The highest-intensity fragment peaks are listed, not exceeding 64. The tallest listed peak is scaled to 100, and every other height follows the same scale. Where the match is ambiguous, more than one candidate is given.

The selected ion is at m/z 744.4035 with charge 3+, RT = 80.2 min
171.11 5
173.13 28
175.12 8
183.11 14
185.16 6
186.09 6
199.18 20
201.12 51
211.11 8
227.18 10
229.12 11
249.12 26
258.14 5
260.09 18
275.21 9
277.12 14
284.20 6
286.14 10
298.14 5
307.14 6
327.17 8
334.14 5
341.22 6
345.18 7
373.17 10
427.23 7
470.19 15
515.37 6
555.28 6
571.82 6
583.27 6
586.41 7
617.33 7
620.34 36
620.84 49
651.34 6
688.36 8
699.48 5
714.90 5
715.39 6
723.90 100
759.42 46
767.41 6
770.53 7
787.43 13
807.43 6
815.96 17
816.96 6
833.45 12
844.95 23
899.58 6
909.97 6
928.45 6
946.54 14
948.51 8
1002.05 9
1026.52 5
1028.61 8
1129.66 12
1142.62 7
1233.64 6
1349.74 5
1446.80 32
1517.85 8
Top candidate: EVSDGIIAPGYTEEALAVLRK, 0.99
Mods: none; Monoisotopic mass: 2230.1845 Da; Mass error: +1.9 ppm; Explained intensity: 54%; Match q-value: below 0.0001; From protein: Bifunctional purine biosynthesis protein ATIC (100116524, A0A7M7IVY6); Location: 337-357; Order not shown by the fragments: E1-V2, S3-I6, G10-Y11, V18-K21
Peaks accounted for: 171.11: internal-GI; 199.18: internal-II-CO; 201.12: a2; 211.11: b2-H2O; 227.18: internal-II; 229.12: b2; 260.09: internal-SDG; 284.20: internal-GII; 286.14: internal-DGI; 298.14: b3-H2O; 373.17: internal-SDGI; 470.19: b5-H2O; 515.37: y4; 583.27: b6-H2O; 586.41: y5; 699.48: y6; 714.90: y13-H2O 2+; 715.39: y13-NH3 2+; 723.90: y13 2+; 759.42: y14 2+; 770.53: y7; 815.96: y15 2+; 899.58: y8; 1002.05: y19 2+; 1028.61: y9; 1129.66: y10; 1349.74: y12; 1446.80: y13; 1517.85: y14

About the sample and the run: Source species: Nasonia vitripennis. Protease: trypsin. The mass spectrometer used for acquisition was Q Exactive HF.